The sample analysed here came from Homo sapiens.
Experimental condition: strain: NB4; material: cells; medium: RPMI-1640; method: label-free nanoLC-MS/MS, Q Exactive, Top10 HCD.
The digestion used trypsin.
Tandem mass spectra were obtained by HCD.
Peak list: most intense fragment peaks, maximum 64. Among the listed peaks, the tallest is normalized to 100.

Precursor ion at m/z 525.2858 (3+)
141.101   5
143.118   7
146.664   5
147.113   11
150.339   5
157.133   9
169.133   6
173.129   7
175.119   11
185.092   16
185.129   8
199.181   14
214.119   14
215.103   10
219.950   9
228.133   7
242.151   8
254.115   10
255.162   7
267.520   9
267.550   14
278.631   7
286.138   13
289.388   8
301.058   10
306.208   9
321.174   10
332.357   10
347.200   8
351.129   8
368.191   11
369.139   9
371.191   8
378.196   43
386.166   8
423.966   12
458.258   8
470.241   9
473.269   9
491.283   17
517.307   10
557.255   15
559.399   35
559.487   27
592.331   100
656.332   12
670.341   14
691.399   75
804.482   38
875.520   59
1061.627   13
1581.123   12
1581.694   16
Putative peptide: (+43.01)-AVDPSSVALVTLGSSK (prob. 0.99)
Modifications: carbamylation on the N-terminus
Precursor error: -0.2 ppm
Intensity explained: 53%
Protein's organism: Homo sapiens
Measured neutral mass: 1572.836 Da
Matched peaks: y6 = 592.331; y7 = 691.399; y9 = 875.520; y4 = 378.196; y8 = 804.482; y5 = 491.283; internal PS = 185.092; b2 = 214.119; y11 = 1061.627; y1 = 147.113; internal VD = 215.103; y3 = 321.174; y5-H2O = 473.269; internal AL-CO = 157.133; internal PSSV = 371.191; internal AL = 185.129